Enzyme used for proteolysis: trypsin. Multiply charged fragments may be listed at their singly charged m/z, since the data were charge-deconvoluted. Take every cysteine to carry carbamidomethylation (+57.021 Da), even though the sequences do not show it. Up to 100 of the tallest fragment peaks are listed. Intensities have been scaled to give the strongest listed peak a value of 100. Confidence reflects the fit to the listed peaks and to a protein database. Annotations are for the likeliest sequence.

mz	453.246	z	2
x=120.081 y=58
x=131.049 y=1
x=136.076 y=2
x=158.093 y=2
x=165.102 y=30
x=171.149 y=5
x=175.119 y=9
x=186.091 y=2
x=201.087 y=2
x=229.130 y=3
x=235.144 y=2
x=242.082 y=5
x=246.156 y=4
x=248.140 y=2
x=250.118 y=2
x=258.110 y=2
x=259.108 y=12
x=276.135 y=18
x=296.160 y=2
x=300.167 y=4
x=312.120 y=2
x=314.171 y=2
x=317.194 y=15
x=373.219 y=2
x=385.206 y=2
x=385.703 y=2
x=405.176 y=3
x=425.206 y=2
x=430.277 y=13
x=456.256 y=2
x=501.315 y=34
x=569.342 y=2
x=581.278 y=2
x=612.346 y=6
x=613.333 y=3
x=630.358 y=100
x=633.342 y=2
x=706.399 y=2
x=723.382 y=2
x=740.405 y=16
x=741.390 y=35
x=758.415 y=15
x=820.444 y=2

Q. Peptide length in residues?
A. It contains 8 residues.

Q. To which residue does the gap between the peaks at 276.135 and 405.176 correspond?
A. The match is glutamate (E): gap 129.041, residue mass 129.043.

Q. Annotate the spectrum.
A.
y(1): 175.12
y(2): 246.16
y(3): 317.19
y(4): 430.28
y(5): 501.32
y(6): 630.36
y(7): 758.42
b(2): 276.14
b(3): 405.18
y(1)-17: 158.09
y(2)-17: 229.13
y(3)-17: 300.17
y(6)-18: 612.35
y(6)-17: 613.33
y(7)-18: 740.41
y(7)-17: 741.39
b(2)-17: 259.11
a(2): 248.14
int(EA): 201.09
int(QE): 258.11
int(EAL-18): 296.16
int(EAL): 314.17
int(EALA): 385.21
Imm-F: 120.08

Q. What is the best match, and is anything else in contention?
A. {"FQEALAAR": "firm"}

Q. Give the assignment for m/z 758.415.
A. That peak, m/z 758.415, is y(7): the last 7 residues (QEALAAR), charge 1+.

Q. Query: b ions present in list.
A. b2 and b3.

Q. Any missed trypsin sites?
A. No, none.

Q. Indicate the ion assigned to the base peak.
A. That peak, m/z 630.358, is y(6): the last 6 residues (EALAAR), charge 1+.